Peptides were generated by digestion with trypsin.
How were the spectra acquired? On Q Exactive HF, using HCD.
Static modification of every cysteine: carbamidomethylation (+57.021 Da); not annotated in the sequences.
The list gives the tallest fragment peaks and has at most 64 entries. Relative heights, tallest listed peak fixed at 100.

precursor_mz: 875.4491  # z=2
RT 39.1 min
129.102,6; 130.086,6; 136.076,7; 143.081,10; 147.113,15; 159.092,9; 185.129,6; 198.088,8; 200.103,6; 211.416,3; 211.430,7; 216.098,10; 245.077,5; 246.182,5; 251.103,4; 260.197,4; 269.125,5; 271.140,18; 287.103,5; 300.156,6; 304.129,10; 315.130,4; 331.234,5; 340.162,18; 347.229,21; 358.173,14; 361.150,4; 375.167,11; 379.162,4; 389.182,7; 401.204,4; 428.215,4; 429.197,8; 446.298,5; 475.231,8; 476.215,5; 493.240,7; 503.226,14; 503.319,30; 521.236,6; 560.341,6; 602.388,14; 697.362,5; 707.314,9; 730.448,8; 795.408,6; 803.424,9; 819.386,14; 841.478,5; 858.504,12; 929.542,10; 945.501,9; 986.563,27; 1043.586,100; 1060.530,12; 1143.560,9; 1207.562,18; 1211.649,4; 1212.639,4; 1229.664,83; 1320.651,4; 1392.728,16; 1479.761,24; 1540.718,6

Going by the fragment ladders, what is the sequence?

Charge 2+ and m/z 875.4491 put the neutral mass of the precursor at 1748.884 Da.

y series | from C-terminus | start H2O + H+ (19.018):
y1 147.113: +128.095 = K
y2 246.182: +99.069 = V
y3 347.229: +101.047 = T
y4 446.298: +99.069 = V
y5 503.319: +57.021 = G
y6 602.388: +99.069 = V
y7 730.448: +128.060 = Q
y8 858.504: +128.056 = Q
y9 929.542: +71.038 = A
y10 986.563: +57.021 = G
y11 1043.586: +57.023 = G
y12 1229.664: +186.078 = W
y13 1392.728: +163.064 = Y
y14 1479.761: +87.033 = S
Interval from the last y ion to the full peptide (MH+): 270.13 = possibly N + R (order not shown)

b series (read from the N-terminus; start 1.007, a proton):
b2 143.081: +142.074 = perhaps A + A
b3 271.140: +128.059 = Q
b4 358.173: +87.033 = S
b5 521.236: +163.063 = Y
b6 707.314: +186.078 = W

Combined: [gap 142.074]QSYWGGAQQVGVTVK. These steps give only the mass of each gap.

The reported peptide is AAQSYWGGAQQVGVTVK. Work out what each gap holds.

142.074 = AA (calculated 142.074)
Peptide mass: 1748.885 Da (calculated).

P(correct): 0.99
Fragment annotation: 1043.586 y11, 1229.664 y12, 503.319 y5, 986.563 y10, 1479.761 y14, 347.229 y3, 271.140 b3, 340.162 b4-H2O, 1392.728 y13, 147.113 y1, 503.226 b5-H2O, 358.173 b4, 602.388 y6, 858.504 y8, 143.081 b2, 929.542 y9, 216.098 QS internal, 159.092 Imm-W, 707.314 b6, 198.088 QS-H2O internal, 730.448 y7, 136.076 Imm-Y, 493.240 a5, 130.086 y1-NH3, 795.408 y15-H2O++, 521.236 b5, 200.103 AQ internal, 129.102 y1-H2O, 246.182 y2, 446.298 y4, 841.478 y8-NH3, 379.162 QSY internal, 1212.639 y12-NH3, 1211.649 y12-H2O, 361.150 QSY-H2O internal, 251.103 SY internal